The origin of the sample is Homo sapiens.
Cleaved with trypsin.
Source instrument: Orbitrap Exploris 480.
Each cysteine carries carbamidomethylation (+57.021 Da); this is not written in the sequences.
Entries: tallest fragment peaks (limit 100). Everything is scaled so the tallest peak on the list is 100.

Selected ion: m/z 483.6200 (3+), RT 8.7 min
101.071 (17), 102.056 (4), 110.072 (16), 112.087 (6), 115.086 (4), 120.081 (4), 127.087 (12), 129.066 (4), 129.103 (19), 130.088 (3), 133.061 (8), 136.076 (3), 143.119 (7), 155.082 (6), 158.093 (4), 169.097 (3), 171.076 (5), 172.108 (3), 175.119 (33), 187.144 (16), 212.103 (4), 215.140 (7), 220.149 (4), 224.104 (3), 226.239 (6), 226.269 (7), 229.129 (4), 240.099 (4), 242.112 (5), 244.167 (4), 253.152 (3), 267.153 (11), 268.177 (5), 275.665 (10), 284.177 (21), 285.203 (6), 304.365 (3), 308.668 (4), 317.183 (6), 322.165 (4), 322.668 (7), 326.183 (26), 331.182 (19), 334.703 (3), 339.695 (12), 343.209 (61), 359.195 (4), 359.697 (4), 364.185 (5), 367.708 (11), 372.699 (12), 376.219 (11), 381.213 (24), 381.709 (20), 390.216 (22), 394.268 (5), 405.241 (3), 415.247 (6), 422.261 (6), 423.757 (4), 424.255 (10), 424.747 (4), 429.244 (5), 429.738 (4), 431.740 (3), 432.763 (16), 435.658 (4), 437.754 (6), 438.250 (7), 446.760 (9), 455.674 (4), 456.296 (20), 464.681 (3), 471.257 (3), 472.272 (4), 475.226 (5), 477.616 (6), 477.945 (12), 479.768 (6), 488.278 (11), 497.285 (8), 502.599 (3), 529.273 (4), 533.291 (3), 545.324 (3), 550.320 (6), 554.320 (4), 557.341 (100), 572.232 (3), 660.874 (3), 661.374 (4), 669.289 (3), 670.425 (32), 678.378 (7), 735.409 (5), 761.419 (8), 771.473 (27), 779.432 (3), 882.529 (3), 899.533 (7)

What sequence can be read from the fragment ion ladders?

A precursor at m/z 483.6200 with charge 3+ means a neutral mass of 1447.838 Da.

With water plus a proton (19.018) as the starting point, the y ladder from the C-terminus reads:
y1 175.119: +156.101 = R
y3 343.209: +168.090 = a mass that would fit A + P
y4 456.296: +113.087 = L/I
y5 557.341: +101.045 = T
y6 670.425: +113.084 = L/I
y7 771.473: +101.048 = T
y8 899.533: +128.060 = Q
Subtract the last y ion from the whole peptide (MH+): 549.31 = a stretch that the mass alone does not identify

b ions: N-terminus first, starting mass one proton (1.007):
b2 285.203: +284.196 = a mass that would fit K + R
b3 422.261: +137.058 = H
b4 550.320: +128.059 = Q
b5 678.378: +128.058 = Q
b6 779.432: +101.054 = T

Combined: [284.196 Da]HQQTLTL[168.090 Da]R. These steps give only the mass of each gap. Mass does not tell L from I, so L stands for either.

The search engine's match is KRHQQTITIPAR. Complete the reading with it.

The gap of 284.196 is KR, calculated 284.196.
The gap of 168.090 is PA, calculated 168.090.
Peptide mass: 1447.837 Da (calculated).

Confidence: very high, 99%
Assigned peaks: 175.119 = y1 | 343.209 = y3 | 172.108 = y3^2 | 456.296 = y4 | 557.341 = y5 | 670.425 = y6 | 771.473 = y7 | 899.533 = y8 | 660.874 = y11^2 | 285.203 = b2 | 422.261 = b3 | 550.320 = b4 | 275.665 = b4^2 | 678.378 = b5 | 339.695 = b5^2 | 779.432 = b6 | 390.216 = b6^2 | 446.760 = b7^2 | 497.285 = b8^2 | 158.093 = y1-NH3 | 229.129 = y2-NH3 | 326.183 = y3-NH3 | 268.177 = b2-NH3 | 405.241 = b3-NH3 | 533.291 = b4-NH3 | 267.153 = b4-NH3^2 | 331.182 = b5-NH3^2 | 761.419 = b6-H2O | 381.213 = b6-H2O^2 | 381.709 = b6-NH3^2 | 437.754 = b7-H2O^2 | 438.250 = b7-NH3^2 | 488.278 = b8-H2O^2 | 394.268 = a3 | 477.616 = precursor-H2O^3 | 477.945 = precursor-NH3^3 | 169.097 = internal PA | 187.144 = internal TI-CO | 215.140 = internal TI | 471.257 = internal QQTI | 101.071 = imm Q | 110.072 = imm H | 112.087 = imm R-NH3 | 661.374 = y11^2 isotope